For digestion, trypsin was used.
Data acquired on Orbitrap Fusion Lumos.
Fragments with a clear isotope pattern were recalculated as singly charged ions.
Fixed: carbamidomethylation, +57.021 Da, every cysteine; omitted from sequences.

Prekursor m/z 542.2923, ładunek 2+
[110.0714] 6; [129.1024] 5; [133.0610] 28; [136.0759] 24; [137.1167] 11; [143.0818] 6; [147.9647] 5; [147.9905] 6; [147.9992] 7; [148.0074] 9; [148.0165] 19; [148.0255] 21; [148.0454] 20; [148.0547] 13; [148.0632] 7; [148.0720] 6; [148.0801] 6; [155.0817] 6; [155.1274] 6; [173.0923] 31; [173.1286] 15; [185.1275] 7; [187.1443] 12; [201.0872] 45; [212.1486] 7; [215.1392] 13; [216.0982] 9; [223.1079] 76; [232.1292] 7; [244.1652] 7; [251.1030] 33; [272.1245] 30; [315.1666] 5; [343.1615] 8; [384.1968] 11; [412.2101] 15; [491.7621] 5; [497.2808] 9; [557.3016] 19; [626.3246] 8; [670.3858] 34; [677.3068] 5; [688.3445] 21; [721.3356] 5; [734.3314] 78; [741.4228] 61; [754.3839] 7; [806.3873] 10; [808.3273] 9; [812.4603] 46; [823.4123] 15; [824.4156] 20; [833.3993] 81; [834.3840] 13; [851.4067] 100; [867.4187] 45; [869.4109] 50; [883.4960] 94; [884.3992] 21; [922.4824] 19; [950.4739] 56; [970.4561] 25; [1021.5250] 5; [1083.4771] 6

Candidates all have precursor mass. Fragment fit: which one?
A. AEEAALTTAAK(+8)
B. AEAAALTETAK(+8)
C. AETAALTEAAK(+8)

Choice B, AEAAALTETAK(+8).

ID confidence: near certain, 99%
Peak labels:
137.1167	y1-H2O
155.1274	y1
173.0923	a2
201.0872	b2
272.1245	b3
315.1666	a4
343.1615	b4
557.3016	y5
670.3858	y6
741.4228	y7
812.4603	y8
883.4960	y9